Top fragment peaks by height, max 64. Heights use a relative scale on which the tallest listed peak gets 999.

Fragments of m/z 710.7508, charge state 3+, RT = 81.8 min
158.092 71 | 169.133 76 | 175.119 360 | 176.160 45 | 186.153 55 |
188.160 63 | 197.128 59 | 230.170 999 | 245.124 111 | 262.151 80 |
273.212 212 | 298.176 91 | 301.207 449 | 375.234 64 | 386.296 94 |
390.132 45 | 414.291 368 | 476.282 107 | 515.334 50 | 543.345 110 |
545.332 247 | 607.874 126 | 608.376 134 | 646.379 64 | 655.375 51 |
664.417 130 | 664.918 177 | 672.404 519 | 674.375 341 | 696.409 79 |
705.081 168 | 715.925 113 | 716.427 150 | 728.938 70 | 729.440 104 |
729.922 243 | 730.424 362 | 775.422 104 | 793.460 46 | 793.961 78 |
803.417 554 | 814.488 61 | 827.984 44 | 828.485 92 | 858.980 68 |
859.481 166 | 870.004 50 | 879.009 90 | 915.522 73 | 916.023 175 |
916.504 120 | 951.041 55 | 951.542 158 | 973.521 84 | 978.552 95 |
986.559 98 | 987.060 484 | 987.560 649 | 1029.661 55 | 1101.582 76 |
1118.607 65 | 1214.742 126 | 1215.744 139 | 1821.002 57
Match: (tmt)-ALMEEIGQK(tmt)PVTLSR
Confidence: secure, 99%
Modified residues: a TMT 6/10/11-plex tag on the N-terminus and a TMT 6/10/11-plex tag on K9 | Precursor error: +1.0 ppm | Backbone bonds with an ion: 13 of 14 | Source protein: L-gulonate 3-dehydrogenase (Had1, Q9VXI1) | Residues: 173-187 | Taxon: Drosophila melanogaster
Assignments: 158.09 (y(1)-NH3), 169.13 (int PV-CO), 175.12 (y(1)), 197.13 (int PV), 230.17 (whole tag), 245.12 (y(2)-NH3), 262.15 (y(2)), 273.21 (a(1)), 298.18 (int PVT), 301.21 (b(1)), 375.23 (y(3)), 386.30 (a(2)), 390.13 (int MEE), 414.29 (b(2)), 476.28 (y(4)), 515.33 (y(7)++), 543.35 (int GQK(tmt)), 545.33 (b(3)), 607.87 (y(9)++), 608.38 (y(9)++ iso1), 646.38 (a(4)), 655.38 (y(6)-NH3), 664.42 (y(10)++), 664.92 (y(10)++ iso1), 672.40 (y(6)), 674.38 (b(4)), 705.08 (prec-NH3+++), 728.94 (y(11)++), 729.44 (y(11)++ iso1), 729.92 (b(9)++), 730.42 (b(9)++ iso1), 775.42 (a(5)), 793.46 (y(12)++), 793.96 (y(12)++ iso1), 803.42 (b(5)), 827.98 (b(11)++), 858.98 (y(13)++), 915.52 (y(14)++), 916.50 (b(6)), 973.52 (b(7)), 1029.66 (y(7)), 1101.58 (b(8)), 1214.74 (y(9)), 1215.74 (y(9) iso1)

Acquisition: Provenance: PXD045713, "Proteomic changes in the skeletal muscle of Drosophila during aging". Sample origin: Drosophila melanogaster. Conditions of this sample: run type: fraction series; strain: w1118; material: thorax (skeletal muscle), male; mixed conditions: age 1 week and 8 weeks; fraction: 1. The digest was prepared with trypsin. Mass spectrometer: Orbitrap Fusion. Fragmentation method: HCD.